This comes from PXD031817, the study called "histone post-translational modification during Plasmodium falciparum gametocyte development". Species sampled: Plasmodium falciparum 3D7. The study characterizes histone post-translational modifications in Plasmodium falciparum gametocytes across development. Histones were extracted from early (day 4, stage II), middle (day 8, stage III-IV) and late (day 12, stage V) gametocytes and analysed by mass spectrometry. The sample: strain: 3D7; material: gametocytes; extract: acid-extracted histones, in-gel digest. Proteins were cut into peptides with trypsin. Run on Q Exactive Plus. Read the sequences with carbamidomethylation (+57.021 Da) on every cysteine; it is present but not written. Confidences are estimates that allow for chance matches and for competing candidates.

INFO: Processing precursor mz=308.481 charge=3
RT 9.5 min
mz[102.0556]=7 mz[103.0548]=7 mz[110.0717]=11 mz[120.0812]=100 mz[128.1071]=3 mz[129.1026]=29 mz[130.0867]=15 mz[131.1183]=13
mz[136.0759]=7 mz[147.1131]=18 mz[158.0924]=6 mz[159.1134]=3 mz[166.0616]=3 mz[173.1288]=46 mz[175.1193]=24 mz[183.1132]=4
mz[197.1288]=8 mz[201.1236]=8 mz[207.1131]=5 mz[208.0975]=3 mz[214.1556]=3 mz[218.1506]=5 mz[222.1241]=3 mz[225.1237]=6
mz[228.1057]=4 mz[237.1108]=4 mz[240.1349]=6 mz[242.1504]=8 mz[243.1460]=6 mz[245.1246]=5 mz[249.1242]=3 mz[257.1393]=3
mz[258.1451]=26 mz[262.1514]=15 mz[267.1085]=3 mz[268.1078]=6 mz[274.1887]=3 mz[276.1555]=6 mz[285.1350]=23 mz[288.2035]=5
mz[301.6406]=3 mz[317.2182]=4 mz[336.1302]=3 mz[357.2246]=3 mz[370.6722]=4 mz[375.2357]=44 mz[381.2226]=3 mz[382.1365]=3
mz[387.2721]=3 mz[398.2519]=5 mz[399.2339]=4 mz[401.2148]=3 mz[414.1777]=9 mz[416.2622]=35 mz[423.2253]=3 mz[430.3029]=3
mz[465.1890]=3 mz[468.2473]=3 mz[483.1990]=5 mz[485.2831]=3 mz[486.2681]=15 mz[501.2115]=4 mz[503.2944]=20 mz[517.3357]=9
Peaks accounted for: 147.1131 is y1 +K, 276.1555 is y2 +E, 423.2253 is y3 +F, 285.1350 is b2 +FH, 414.1777 is b3 +E, 501.2115 is b4 +S, 129.1026 is y1-H2O, 130.0867 is y1-NH3, 258.1451 is y2-H2O, 483.1990 is b4-H2O, 257.1393 is a2, 102.0556 is imm(E), 110.0717 is imm(H), 120.0812 is imm(F)
Proposed sequence: FHESFEK - 95%
Theoretical neutral mass: 922.4185 Da
Explained intensity: 40%
Neutral mass: 922.421 Da